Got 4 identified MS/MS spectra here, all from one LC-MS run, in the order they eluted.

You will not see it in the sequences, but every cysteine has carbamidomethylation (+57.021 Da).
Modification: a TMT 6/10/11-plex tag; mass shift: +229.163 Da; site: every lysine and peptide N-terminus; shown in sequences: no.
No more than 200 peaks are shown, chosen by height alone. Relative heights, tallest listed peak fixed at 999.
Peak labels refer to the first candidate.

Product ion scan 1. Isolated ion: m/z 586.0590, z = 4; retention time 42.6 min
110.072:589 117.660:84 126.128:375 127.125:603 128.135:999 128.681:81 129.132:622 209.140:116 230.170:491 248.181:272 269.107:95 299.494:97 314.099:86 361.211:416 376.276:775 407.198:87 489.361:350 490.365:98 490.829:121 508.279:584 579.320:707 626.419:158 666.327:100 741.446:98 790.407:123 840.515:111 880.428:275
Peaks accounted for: 376.276 [y(1) +K], 489.361 [y(2) +L], 626.419 [y(3) +H], 741.446 [y(4) +D], 840.515 [y(5) +V], 361.211 [b(1) +M], 508.279 [b(2) +F], 579.320 [b(3) +A], 790.407 [b(5) +PN], 269.107 [MH internal], 110.072 [imm(H)], 230.170 [cleaved tag], 126.128 [tag reporter], 127.125 [tag reporter], 128.135 [tag reporter], 129.132 [tag reporter], 490.365 [y(2) isotope]
Top candidate: MFAPNTDQMHVVDHLK
Assignment confidence: 0.99
Alternatives: n/a
Mods: only the fixed ones
Formula: C98[13C]8H167N25[15N]2O28S2
Backbone bonds with an ion: 9 of 15
Species: Danio rerio
Measured neutral mass: 2340.207 Da

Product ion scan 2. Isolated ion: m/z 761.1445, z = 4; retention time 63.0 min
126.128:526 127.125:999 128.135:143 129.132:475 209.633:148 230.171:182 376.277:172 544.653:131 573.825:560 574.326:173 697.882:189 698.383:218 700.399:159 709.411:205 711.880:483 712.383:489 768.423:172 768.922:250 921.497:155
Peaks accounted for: 376.277 [y(1) +K], 709.411 [y(4) +TTM], 921.497 [y(6) +PD], 573.825 [b(6)++], 711.880 [b(8)++ +FE], 768.423 [b(9)++ +L], 230.171 [cleaved tag], 126.128 [tag reporter], 127.125 [tag reporter], 128.135 [tag reporter], 129.132 [tag reporter], 574.326 [b(6)++ isotope], 712.383 [b(8)++ isotope], 768.922 [b(9)++ isotope]
Top candidate: DLKSEDFELICPNTPDTTMK
Assignment confidence: 0.90
Alternatives: n/a
Mods: only the fixed ones
Formula: C124[13C]12H220N27[15N]3O43S2
Backbone bonds with an ion: 6 of 19
Species: Danio rerio
Measured neutral mass: 3040.549 Da

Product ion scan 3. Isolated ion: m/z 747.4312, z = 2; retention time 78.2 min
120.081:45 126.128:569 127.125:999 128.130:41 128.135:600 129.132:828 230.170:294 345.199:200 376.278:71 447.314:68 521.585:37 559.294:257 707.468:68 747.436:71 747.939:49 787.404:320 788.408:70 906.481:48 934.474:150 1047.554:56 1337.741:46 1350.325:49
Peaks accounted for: 376.278 [y(1) +K], 447.314 [y(2) +A], 707.468 [y(4) +FL], 345.199 [b(1) +D], 559.294 [b(3) +VD], 787.404 [b(5) +LD], 934.474 [b(6) +F], 1047.554 [b(7) +L], 906.481 [a(6)], 747.436 [precursor++], 120.081 [imm(F)], 230.170 [cleaved tag], 126.128 [tag reporter], 127.125 [tag reporter], 128.130 [tag reporter], 128.135 [tag reporter], 129.132 [tag reporter], 747.939 [precursor++ isotope], 788.408 [b(5) isotope]
Top candidate: DVDLDFLAK
Assignment confidence: 0.99
Alternatives: n/a
Mods: only the fixed ones
Formula: C63[13C]8H114N12[15N]2O20
Backbone bonds with an ion: 6 of 8
Species: Danio rerio
Measured neutral mass: 1492.848 Da

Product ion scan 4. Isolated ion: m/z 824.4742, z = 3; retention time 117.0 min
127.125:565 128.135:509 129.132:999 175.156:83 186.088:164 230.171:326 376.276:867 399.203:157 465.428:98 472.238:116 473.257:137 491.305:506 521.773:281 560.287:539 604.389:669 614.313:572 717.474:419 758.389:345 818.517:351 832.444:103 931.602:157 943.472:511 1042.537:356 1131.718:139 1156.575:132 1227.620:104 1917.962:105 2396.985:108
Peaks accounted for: 376.276 [y(1) +K], 491.305 [y(2) +D], 604.389 [y(3) +L], 717.474 [y(4) +L], 818.517 [y(5) +T], 931.602 [y(6) +L], 1131.718 [y(8) +TV], 473.257 [b(3) +DGA], 560.287 [b(4) +S], 758.389 [b(6) +PT], 943.472 [b(8) +GQ], 1042.537 [b(9) +V], 1156.575 [b(10) +N], 1227.620 [b(11) +A], 186.088 [GQ internal], 230.171 [cleaved tag], 127.125 [tag reporter], 128.135 [tag reporter], 129.132 [tag reporter]
Top candidate: DGASPTGQVNAITVLTLLDK
Assignment confidence: 0.99
Alternatives: n/a
Mods: only the fixed ones
Formula: C103[13C]8H189N25[15N]2O35
Backbone bonds with an ion: 14 of 19
Species: Danio rerio
Measured neutral mass: 2470.401 Da

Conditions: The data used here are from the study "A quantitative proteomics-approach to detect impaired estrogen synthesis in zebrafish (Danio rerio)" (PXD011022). The sample was obtained from Danio rerio. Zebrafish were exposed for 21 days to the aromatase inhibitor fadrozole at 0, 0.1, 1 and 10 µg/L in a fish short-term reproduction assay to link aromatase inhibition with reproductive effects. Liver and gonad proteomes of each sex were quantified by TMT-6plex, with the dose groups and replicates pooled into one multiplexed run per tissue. Conditions of this sample: material: testis; time: 21 days exposure. Digestion of the proteins employed trypsin. Which instrument? Q Exactive.